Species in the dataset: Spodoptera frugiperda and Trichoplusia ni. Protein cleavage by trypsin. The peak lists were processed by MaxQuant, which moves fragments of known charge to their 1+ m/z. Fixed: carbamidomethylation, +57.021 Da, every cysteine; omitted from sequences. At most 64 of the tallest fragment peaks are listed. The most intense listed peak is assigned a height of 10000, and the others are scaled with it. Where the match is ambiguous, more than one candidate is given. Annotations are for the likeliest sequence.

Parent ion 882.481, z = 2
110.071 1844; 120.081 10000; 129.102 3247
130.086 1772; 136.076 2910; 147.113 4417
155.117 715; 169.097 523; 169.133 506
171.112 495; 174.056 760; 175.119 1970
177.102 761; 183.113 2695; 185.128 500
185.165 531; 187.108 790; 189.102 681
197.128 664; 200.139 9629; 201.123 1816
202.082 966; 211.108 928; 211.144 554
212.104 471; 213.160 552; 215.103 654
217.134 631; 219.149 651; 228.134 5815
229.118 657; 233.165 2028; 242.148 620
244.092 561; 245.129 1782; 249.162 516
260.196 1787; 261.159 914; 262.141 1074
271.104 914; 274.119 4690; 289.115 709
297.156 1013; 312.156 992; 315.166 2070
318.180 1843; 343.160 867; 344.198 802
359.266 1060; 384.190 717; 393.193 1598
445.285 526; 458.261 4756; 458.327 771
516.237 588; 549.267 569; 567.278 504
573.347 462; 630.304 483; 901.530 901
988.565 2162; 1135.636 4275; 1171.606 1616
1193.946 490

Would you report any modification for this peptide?
None.

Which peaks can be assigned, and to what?
y1 = 147.113; y2 = 260.196; y3 = 359.266; y4 = 458.327; y8 = 901.530; y9 = 988.565; y10 = 1135.636; b2 = 228.134; b3 = 315.166; b5 = 516.237; y1-H2O = 129.102; y1-NH3 = 130.086; b2-NH3 = 211.108; b3-H2O = 297.156; a2 = 200.139; internal LS-H2O = 183.113; internal VL-CO = 185.165; internal DV-CO = 187.108; internal LS = 201.123; internal SN = 202.082; internal VL = 213.160; internal DV = 215.103; internal LF-CO = 233.165; internal IQ = 242.148; internal QD = 244.092; internal LF = 261.159; internal SNS-H2O = 271.104; internal SNS = 289.115; internal QDV = 343.160; F immonium = 120.081

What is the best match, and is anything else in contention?
NLSNSLFSSIQDVVLK, probability 99%

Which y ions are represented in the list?
y1, y2, y3, y4, y8, y9 and y10.

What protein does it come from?
SFRICE_001371 (SFRICE_001371, A0A2H1VPD8, Spodoptera frugiperda), residues 1202 to 1217; the same sequence is also encoded elsewhere (other genes: 1).